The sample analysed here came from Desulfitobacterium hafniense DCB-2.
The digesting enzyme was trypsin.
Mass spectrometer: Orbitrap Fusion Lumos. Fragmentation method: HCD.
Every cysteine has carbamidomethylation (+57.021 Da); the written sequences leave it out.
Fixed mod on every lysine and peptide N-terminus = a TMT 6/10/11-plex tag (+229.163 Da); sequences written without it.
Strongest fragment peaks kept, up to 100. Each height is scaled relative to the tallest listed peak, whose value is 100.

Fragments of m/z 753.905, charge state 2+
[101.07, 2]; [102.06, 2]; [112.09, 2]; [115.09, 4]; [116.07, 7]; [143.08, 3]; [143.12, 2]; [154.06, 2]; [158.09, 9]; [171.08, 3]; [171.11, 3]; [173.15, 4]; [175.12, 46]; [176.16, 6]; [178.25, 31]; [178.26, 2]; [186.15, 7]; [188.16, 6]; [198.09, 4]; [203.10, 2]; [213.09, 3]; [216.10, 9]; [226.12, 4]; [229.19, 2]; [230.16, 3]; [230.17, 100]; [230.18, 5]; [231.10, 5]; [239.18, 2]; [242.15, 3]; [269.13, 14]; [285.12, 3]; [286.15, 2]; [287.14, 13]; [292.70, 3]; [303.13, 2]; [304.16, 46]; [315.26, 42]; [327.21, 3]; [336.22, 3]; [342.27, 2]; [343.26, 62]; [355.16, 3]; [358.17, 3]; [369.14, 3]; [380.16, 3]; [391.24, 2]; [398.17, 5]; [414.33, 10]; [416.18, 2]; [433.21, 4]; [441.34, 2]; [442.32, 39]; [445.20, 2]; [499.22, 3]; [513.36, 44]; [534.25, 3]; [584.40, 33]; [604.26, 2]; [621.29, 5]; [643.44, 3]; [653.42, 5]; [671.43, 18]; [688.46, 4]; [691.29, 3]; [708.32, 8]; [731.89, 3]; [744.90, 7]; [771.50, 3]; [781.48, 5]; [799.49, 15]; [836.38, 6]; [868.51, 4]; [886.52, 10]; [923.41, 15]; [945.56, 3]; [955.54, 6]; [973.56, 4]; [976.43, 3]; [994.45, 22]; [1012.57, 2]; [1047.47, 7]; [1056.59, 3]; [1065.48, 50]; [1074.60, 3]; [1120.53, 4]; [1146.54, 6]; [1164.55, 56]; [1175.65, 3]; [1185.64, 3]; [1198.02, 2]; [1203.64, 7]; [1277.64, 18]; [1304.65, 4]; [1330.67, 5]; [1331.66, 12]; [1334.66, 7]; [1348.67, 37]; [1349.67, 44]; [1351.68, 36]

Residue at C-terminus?
Residue: arginine (R).

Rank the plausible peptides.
{"LVAASQSSTEER": "99%"}

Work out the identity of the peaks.
mz,ion
101.07,imm. Q
102.06,imm. E
112.09,imm. R-NH3
115.09,int. AA-CO
143.08,int. AA
143.12,int. VA-CO
158.09,y(1)-NH3
171.11,int. VA
175.12,y(1)
198.09,int. SQ-H2O
203.10,int. TE-CO
213.09,int. TE-H2O
216.10,int. SQ
230.17,intact tag
231.10,int. TE
242.15,int. VAA
285.12,int. SQS-H2O
286.15,y(2)-H2O
287.14,y(2)-NH3
303.13,int. SQS
304.16,y(2)
315.26,a(1)
343.26,b(1)
358.17,int. AASQ
414.33,a(2)
416.18,y(3)-NH3
433.21,y(3)
442.32,b(2)
513.36,b(3)
534.25,y(4)
584.40,b(4)
604.26,y(5)-NH3
621.29,y(5)
643.44,a(5)
653.42,b(5)-H2O
671.43,b(5)
691.29,y(6)-NH3
708.32,y(6)
744.90,prec-H2O++
771.50,a(6)
781.48,b(6)-H2O
799.49,b(6)
836.38,y(7)
868.51,b(7)-H2O
886.52,b(7)
923.41,y(8)
945.56,a(8)
955.54,b(8)-H2O
973.56,b(8)
976.43,y(9)-H2O
994.45,y(9)
1047.47,y(10)-H2O
1056.59,b(9)-H2O
1065.48,y(10)
1074.60,b(9)
1146.54,y(11)-H2O
1164.55,y(11)
1175.65,a(10)
1185.64,b(10)-H2O
1203.64,b(10)